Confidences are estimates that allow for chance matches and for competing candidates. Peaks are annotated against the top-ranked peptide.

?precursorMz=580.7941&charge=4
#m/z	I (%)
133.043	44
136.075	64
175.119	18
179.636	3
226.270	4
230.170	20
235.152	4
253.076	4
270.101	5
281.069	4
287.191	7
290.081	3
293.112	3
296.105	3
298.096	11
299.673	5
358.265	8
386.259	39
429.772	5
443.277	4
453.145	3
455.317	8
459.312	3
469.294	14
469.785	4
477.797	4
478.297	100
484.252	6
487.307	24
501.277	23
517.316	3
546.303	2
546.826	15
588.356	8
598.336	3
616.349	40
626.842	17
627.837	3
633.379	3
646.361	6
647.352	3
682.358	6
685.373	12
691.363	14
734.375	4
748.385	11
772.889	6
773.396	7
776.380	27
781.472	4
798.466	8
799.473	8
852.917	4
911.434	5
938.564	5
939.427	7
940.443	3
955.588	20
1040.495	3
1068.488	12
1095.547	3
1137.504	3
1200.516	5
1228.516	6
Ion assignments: y1 = 175.119, y4 = 501.277, y5²⁺ = 429.772, y6 = 955.588, y6²⁺ = 478.297, y7²⁺ = 546.826, y8²⁺ = 626.842, y9²⁺ = 691.363, y10²⁺ = 772.889, y11²⁺ = 852.917, b1 = 287.191, b2 = 386.259, b3 = 487.307, b4 = 616.349, b5 = 776.380, b7 = 1068.488, b8 = 1228.516, y4-NH3 = 484.252, y6-NH3 = 938.564, y6-NH3²⁺ = 469.785, y9-H2O²⁺ = 682.358, b3-H2O = 469.294, b4-H2O = 598.336, a2 = 358.265, a3 = 459.312, a4 = 588.356, a5 = 748.385, a7 = 1040.495, a8 = 1200.516, int(C(+57.02)H-CO) = 270.101, int(EC(+57.02)) = 290.081, int(YE) = 293.112, int(C(+57.02)H) = 298.096, int(EC(+57.02)Y) = 453.145, int(PK(+229.16)) = 455.317, int(PK(+229.16)PTQ) = 781.472, immonium C(cam) = 133.043, immonium Y = 136.075, whole tag = 230.170, y10²⁺+i = 773.396
Best hit: (+229.16)-GVTEC(+57.02)YEC(+57.02)HPK(+229.16)PTQR - high, 99%
Modifications: a TMT 6/10/11-plex tag on the N-terminus, carbamidomethylation on C5, carbamidomethylation on C8 and a TMT 6/10/11-plex tag on K11
Precursor mass error: -1.4 ppm
Explained intensity: 85%
Backbone bonds with an ion: 12 of 14
Residues the ladder does not order: P12-Q14

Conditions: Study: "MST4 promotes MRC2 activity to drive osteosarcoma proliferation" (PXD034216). organism=Homo sapiens. Experimental condition: strain: SaOS-2; material: osteosarcoma cells; tmt mix: MST4 overexpression and empty vector control, three replicates each. Enzymatic digestion was performed using trypsin. Instrument: Orbitrap Fusion; fragmentation: HCD.